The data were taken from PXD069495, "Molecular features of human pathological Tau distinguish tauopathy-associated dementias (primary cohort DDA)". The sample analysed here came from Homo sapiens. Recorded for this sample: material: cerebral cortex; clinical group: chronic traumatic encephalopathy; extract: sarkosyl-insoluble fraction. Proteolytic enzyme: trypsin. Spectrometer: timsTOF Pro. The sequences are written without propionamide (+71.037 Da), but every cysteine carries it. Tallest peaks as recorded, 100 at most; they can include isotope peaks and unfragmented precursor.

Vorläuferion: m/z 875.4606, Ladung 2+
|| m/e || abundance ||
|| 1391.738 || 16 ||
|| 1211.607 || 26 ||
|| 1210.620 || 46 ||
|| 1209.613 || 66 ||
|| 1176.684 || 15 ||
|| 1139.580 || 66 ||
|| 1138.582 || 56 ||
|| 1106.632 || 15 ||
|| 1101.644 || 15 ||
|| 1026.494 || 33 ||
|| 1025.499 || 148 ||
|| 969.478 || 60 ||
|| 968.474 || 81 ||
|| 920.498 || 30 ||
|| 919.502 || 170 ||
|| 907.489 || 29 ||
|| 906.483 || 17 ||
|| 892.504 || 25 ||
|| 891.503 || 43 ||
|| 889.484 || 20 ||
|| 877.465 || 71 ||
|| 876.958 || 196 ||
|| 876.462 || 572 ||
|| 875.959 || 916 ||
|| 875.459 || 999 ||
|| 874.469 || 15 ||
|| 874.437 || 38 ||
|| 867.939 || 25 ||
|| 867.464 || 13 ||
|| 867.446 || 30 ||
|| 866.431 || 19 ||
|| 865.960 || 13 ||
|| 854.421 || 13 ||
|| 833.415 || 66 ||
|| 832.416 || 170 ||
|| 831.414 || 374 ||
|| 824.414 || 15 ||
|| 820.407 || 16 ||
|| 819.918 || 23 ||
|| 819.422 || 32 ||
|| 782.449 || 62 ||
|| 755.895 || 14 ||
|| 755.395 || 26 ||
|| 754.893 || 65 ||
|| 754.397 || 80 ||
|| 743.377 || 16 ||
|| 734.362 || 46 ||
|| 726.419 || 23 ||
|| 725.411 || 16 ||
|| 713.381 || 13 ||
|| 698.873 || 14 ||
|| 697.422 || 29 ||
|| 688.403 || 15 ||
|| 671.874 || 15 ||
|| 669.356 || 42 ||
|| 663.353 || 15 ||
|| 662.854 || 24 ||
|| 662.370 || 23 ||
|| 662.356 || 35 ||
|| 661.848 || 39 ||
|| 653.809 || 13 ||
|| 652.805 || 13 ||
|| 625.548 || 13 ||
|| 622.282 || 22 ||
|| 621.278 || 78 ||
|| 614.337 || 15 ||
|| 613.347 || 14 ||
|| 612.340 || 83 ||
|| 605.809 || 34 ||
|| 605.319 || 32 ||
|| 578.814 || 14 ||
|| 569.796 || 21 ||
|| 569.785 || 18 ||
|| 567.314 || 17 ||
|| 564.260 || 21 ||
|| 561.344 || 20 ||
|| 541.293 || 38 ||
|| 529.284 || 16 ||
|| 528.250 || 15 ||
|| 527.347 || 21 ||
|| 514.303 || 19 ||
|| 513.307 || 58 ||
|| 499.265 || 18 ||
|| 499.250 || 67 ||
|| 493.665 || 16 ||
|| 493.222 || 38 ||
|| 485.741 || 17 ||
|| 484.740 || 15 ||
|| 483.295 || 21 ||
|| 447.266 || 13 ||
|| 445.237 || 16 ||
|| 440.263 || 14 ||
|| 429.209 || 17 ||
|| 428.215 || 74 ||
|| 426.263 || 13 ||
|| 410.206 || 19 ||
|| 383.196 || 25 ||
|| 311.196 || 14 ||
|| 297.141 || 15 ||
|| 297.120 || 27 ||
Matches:
- IEGGAIALGHPLGASGCR - 0.99
Modified residues: only the fixed ones
Theoretical neutral mass: 1748.8992 Da
Precursor mass error: +4.3 ppm
Intensity explained: 81%
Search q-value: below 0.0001
Taxon: Homo sapiens
Termini: one end was not made by the enzyme
Residues whose order the peaks leave open: I1-E2, G3-A5, S15-R18
Fragment ions:
m/z 493.22: y(4)
m/z 564.26: y(5)
m/z 621.28: y(6)
m/z 734.36: y(7)
m/z 831.41: y(8)
m/z 968.47: y(9)
m/z 484.74: y(9)²⁺
m/z 1025.50: y(10)
m/z 1138.58: y(11)
m/z 569.80: y(11)²⁺
m/z 1209.61: y(12)
m/z 605.32: y(12)²⁺
m/z 661.85: y(13)²⁺
m/z 754.40: y(16)²⁺
m/z 428.22: b(5)
m/z 541.29: b(6)
m/z 612.34: b(7)
m/z 725.41: b(8)
m/z 782.45: b(9)
m/z 919.50: b(10)
m/z 410.21: b(5)-H2O
m/z 513.31: a(6)
m/z 697.42: a(8)
m/z 891.50: a(10)
m/z 875.46: p²⁺
m/z 613.35: b(7) iso1
m/z 622.28: y(6) iso1
m/z 662.36: y(13)²⁺ iso1
m/z 662.85: y(13)²⁺ iso2
m/z 663.35: y(13)²⁺ iso3
m/z 754.89: y(16)²⁺ iso1
m/z 755.40: y(16)²⁺ iso2
m/z 755.90: y(16)²⁺ iso3
m/z 832.42: y(8) iso1
m/z 833.42: y(8) iso2
m/z 875.96: p²⁺ iso1
m/z 876.46: p²⁺ iso2
m/z 876.96: p²⁺ iso3
m/z 892.50: a(10) iso1
m/z 920.50: b(10) iso1
m/z 969.48: y(9) iso1
m/z 1026.49: y(10) iso1
m/z 1139.58: y(11) iso1
m/z 1210.62: y(12) iso1